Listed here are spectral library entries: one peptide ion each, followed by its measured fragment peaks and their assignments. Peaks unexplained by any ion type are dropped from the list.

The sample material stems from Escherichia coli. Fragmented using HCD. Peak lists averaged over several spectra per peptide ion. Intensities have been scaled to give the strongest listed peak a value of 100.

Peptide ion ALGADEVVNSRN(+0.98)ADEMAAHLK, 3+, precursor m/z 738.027
1014.4788; 100.0 "y19 2+"
157.1337; 61.5 "a2"
185.1288; 25.6 "b2"
778.8784; 24.5 "y14 2+"
242.1499; 23.1 "b3"
828.4122; 20.4 "y15 2+"
892.9351; 18.6 "y16 2+"
985.4766; 14.0 "y9"
729.3345; 11.6 "y13 2+"
985.9644; 11.1 "y18 2+"
729.8451; 9.4 "y13 2+ M+1"
244.0925; 8.1 "internal GAD"
628.8080; 7.9 "y11 2+"
1005.4680; 7.8 "y19-H2O 2+"
415.1824; 7.7 "internal ADEV"
P(correct): 85%
Lower-ranked matches: ALGADEVVNSR(+0.98)NADEMAAHLK, 5%

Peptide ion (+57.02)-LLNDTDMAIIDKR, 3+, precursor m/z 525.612
143.1192; 100.0 "a1"
303.2166; 47.5 "y2"
256.2042; 35.8 "a2"
175.1203; 20.2 "y1"
715.4540; 18.6 "y6"
644.4138; 15.9 "y5"
531.3285; 14.3 "y4"
846.4957; 9.7 "y7"
418.2427; 9.3 "y3"
230.0798; 8.6 "internal ND"
729.3482; 7.5 "b6"
961.5170; 6.9 "y8"
446.1544; 6.5 "internal NDTD"
202.0840; 6.0 "internal ND-CO"
1062.5715; 5.2 "y9"
284.1994; 5.0 "b2"
1177.5973; 3.1 "y10"
217.0834; 3.0 "internal DT"
332.1154; 2.9 "internal DTD"
646.3176; 2.7 "y11 2+"
158.0940; 2.5 "y1-NH3"
P(correct): 99%

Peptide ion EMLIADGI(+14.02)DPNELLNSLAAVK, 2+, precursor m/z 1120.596
1268.7201; 100.0 "y12"
374.1738; 72.0 "b3"
1383.7468; 66.5 "y13"
261.0900; 59.8 "b2"
1753.9307; 35.4 "y17"
1567.8696; 28.6 "y15"
1682.8962; 28.0 "y16"
356.1626; 23.2 "b3-H2O"
702.4182; 15.9 "y7"
487.2592; 14.1 "b4"
469.2476; 14.0 "b4-H2O"
233.0950; 12.3 "a2"
815.4989; 12.0 "y8"
388.2548; 11.9 "y4"
317.2178; 9.5 "y3"
588.3708; 8.9 "y6"
928.5802; 8.7 "y9"
730.3443; 8.7 "b7"
1510.8430; 7.8 "y14"
558.2946; 7.3 "b5"
673.3206; 6.2 "b6"
459.2631; 6.1 "a4"
246.1809; 5.5 "y2"
245.1313; 5.0 "internal ML"
1251.6859; 4.9 "y12-NH3"
540.2843; 4.6 "b5-H2O"
857.4436; 4.5 "b8"
413.2400; 4.4 "internal LIAD"
242.1495; 4.2 "internal AAV"
655.3135; 3.9 "b6-H2O"
501.3396; 3.7 "y5"
371.1914; 3.2 "internal ADGI(+14.02)"
712.3322; 3.1 "b7-H2O"
P(correct): 99%

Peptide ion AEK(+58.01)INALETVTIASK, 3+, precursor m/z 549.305
519.3137; 100.0 "y5"
685.3512; 91.9 "b6"
129.1022; 73.3 "y1-H2O"
719.4301; 65.7 "y7"
305.1816; 62.1 "y3"
147.1128; 52.4 "y1"
234.1446; 46.2 "y2"
848.4713; 44.9 "y8"
618.3826; 36.0 "y6"
130.0861; 32.2 "y1-NH3"
418.2656; 31.9 "y4"
798.4394; 28.2 "b7"
830.4636; 26.3 "y8-H2O"
614.3175; 20.3 "b5"
686.3460; 20.2 "b6 M+1"
201.0866; 13.8 "b2"
668.3213; 13.7 "b6-NH3"
173.0917; 13.5 "a2"
927.4791; 13.5 "b8"
369.1762; 13.4 "b3-H2O"
P(correct): 99%

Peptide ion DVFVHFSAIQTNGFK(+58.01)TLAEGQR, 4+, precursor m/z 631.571
187.1078; 100.0 "a2"
774.4098; 81.2 "y7"
690.3484; 74.1 "y12 2+"
903.4344; 60.6 "b8"
560.2794; 58.1 "y5"
885.4246; 56.4 "b8-H2O"
639.8258; 54.9 "y11 2+"
960.5041; 51.3 "y8"
745.8677; 46.0 "y13-NH3 2+"
673.3620; 43.5 "y6"
745.3692; 38.9 "b6"
360.1989; 34.0 "y3"
489.2418; 27.5 "y4"
1016.5210; 25.8 "b9"
175.1190; 24.3 "y1"
215.1027; 21.7 "b2"
598.2983; 21.3 "b5"
832.3981; 20.3 "b7"
681.3441; 14.9 "y12-H2O 2+"
1278.6445; 13.7 "y11"
814.3888; 12.3 "b7-H2O"
285.1344; 12.2 "internal HF"
688.3481; 11.0 "y18 3+"
362.1704; 10.7 "b3"
671.3277; 10.2 "b12-H2O 2+"
443.2029; 8.2 "internal HFSA"
754.3777; 8.1 "y13 2+"
770.3951; 7.1 "y20 3+"
237.1354; 6.6 "internal VH"
717.3727; 6.3 "a6"
531.2739; 6.0 "internal FVHF"
881.4454; 5.9 "y16-NH3 2+"
875.4397; 5.7 "b15 2+"
1379.6938; 5.6 "y12"
963.4889; 5.6 "y17 2+"
242.1500; 5.6 "internal IQ"
P(correct): 99%

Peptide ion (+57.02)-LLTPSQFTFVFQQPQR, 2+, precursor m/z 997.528
256.2042; 100.0 "a2"
143.1191; 74.9 "a1"
1609.8251; 61.2 "y13"
284.1994; 48.8 "b2"
803.4229; 39.5 "y6"
400.2337; 33.5 "y3"
385.2479; 30.3 "b3"
1150.6111; 29.0 "y9"
1297.6860; 24.4 "y10"
1049.5634; 20.6 "y8"
215.1409; 19.0 "internal LT"
902.4886; 17.7 "y7"
175.1206; 16.9 "y1"
656.3544; 15.5 "y5"
1710.8800; 15.1 "y14"
313.1531; 14.9 "internal PSQ"
528.2904; 13.9 "y4"
295.1419; 10.6 "internal PSQ-H2O"
460.2192; 9.2 "internal PSQF"
1512.7693; 6.5 "y12"
383.2053; 6.2 "y3-NH3"
226.1206; 5.6 "internal QP"
561.2681; 5.5 "internal PSQFT"
185.0934; 5.2 "internal PS"
199.1091; 5.1 "internal TP"
167.0825; 4.7 "internal PS-H2O"
1593.8124; 4.7 "y13-NH3 M+1"
414.2003; 4.2 "internal TPSQ"
511.2625; 4.1 "y4-NH3"
216.0992; 4.1 "internal SQ"
197.1304; 3.9 "internal LT-H2O"
1592.8083; 3.2 "y13-NH3"
927.5054; 3.1 "b8-H2O"
396.1889; 3.1 "internal FTF"
157.0989; 2.8 "internal PS-CO"
P(correct): 99%